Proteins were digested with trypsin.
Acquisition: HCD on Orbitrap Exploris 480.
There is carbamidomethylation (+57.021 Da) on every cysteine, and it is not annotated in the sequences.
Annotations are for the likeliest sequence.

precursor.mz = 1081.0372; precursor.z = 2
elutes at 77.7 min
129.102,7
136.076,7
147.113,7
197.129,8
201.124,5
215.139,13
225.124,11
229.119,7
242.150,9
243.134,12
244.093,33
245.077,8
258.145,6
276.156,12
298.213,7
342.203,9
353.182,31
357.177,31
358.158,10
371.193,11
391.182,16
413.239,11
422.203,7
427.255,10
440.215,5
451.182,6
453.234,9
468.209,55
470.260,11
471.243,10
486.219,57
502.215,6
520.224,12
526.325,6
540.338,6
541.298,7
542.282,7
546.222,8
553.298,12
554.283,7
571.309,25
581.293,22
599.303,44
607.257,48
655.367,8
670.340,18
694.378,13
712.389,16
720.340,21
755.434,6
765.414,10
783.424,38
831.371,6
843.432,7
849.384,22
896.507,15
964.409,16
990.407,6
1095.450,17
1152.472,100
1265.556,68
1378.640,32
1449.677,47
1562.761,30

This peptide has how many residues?
19 amino acid residues.

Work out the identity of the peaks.
147.113 y1 +K | 276.156 y2 +E | 391.182 y3 +D | 520.224 y4 +E | 607.257 y5 +S | 720.340 y6 +L | 849.384 y7 +E | 964.409 y8 +D | 1095.450 y9 +M | 1152.472 y10 +G | 1265.556 y11 +L | 1378.640 y12 +I | 1449.677 y13 +A | 1562.761 y14 +I | 243.134 b2 +EL | 371.193 b3 +Q | 486.219 b4 +D | 599.303 b5 +I | 712.389 b6 +I | 783.424 b7 +A | 896.507 b8 +I | 129.102 y1-H2O | 258.145 y2-H2O | 502.215 y4-H2O | 831.371 y7-H2O | 225.124 b2-H2O | 353.182 b3-H2O | 468.209 b4-H2O | 581.293 b5-H2O | 694.378 b6-H2O | 765.414 b7-H2O | 215.139 a2 | 571.309 a5 | 755.434 a7 | 201.124 internal-LS | 229.119 internal-DI | 242.150 internal-LQ | 244.093 internal-QD | 245.077 internal-DE | 298.213 internal-IIA | 342.203 internal-DII | 357.177 internal-LQD | 358.158 internal-DEL | 413.239 internal-DIIA | 470.260 internal-LQDI

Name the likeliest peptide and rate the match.
ELQDIIAILGMDELSEDEK
Probability: 99%